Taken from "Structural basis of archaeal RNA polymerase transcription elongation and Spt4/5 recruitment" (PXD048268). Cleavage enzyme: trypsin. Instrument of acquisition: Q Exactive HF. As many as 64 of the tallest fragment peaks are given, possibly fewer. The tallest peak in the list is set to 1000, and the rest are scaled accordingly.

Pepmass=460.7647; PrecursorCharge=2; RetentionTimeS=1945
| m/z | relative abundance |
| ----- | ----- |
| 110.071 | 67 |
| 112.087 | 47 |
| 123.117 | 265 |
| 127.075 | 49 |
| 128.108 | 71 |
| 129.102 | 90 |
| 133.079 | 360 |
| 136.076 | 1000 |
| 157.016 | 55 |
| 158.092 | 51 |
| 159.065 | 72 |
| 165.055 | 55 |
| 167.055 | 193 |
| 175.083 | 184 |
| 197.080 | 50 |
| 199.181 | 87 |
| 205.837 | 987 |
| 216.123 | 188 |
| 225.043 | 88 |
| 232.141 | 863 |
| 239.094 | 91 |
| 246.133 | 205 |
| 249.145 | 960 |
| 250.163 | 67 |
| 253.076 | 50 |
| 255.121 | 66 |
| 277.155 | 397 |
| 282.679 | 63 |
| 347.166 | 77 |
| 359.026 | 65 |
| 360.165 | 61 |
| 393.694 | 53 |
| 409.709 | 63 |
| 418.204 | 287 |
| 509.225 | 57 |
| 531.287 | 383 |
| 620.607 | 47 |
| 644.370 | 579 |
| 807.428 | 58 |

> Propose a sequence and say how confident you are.
LYLLADGR
Assignment confidence: confident, 99%

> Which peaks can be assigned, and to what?
112.087 [imm. R-NH3], 136.076 [imm. Y], 158.092 [y1-NH3], 232.141 [y2], 277.155 [b2], 347.166 [y3], 418.204 [y4], 531.287 [y5], 644.370 [y6], 807.428 [y7]

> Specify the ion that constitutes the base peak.
m/z 136.076: imm. Y, the immonium ion of tyrosine.

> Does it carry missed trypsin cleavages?
Missed sites: 0.

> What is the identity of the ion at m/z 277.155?
The peak at m/z 277.155 is b2: the first 2 residues (LY), charge 1+.